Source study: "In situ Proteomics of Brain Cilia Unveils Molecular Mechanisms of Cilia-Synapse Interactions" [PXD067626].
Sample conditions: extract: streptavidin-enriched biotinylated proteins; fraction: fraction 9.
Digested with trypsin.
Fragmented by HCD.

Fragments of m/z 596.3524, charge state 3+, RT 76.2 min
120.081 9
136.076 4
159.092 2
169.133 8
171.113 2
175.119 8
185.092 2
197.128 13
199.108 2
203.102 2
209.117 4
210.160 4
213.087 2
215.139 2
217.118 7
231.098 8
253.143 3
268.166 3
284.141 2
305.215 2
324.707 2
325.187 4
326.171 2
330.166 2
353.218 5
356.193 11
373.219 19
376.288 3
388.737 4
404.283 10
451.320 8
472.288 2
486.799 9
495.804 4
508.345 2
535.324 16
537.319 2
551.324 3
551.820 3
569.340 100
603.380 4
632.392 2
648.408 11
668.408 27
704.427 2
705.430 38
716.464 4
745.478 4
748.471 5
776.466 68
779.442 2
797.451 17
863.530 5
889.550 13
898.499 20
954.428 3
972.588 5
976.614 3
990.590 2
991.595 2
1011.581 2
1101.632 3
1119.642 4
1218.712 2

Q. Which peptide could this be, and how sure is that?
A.
1. (+304.21)-VMLGALTEVPVPTR	near certain

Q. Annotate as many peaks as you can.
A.
internal-VP-CO 169.13
internal-LG 171.11
y1 175.12
internal-VP 197.13
internal-PT 199.11
internal-TE-CO 203.10
internal-TE-H2O 213.09
internal-LT 215.14
internal-TE 231.10
tag ion 305.22
internal-EVP 326.17
internal-TEV 330.17
y3-NH3 356.19
y3 373.22
a1 376.29
b1 404.28
y4 472.29
b2 535.32
y5-H2O 551.32
y5 569.34
b3 648.41
y6 668.41
b4 705.43
a5 748.47
b5 776.47
y7-H2O 779.44
y7 797.45
b6 889.55
y8 898.50
b7-H2O 972.59
b7 990.59
b7 isotope 991.60
y9 1011.58
b8-H2O 1101.63
b8 1119.64
b9 1218.71